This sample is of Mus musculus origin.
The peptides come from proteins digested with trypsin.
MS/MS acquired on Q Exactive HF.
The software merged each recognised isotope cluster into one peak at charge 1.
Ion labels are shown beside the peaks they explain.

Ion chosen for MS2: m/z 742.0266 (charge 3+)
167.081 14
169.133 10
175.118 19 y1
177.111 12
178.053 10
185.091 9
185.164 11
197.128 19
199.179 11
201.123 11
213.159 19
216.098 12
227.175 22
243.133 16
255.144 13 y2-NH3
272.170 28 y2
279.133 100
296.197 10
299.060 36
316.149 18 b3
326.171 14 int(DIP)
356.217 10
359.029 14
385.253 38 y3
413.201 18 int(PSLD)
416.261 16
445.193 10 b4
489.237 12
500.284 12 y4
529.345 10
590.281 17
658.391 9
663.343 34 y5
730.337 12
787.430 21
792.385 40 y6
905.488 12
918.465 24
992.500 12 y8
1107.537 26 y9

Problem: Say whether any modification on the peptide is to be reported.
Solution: No modifications to list.

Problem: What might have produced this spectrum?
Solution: SDLEPSLDFLDSLEYDIPR - 0.99

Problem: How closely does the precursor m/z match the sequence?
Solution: theoretical_mz=742.0267; error=-0.2 ppm.

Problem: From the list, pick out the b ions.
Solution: b3 and b4.

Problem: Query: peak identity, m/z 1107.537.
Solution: Ion y9 is the peak at m/z 1107.537: the last 9 residues (DSLEYDIPR), charge 1+.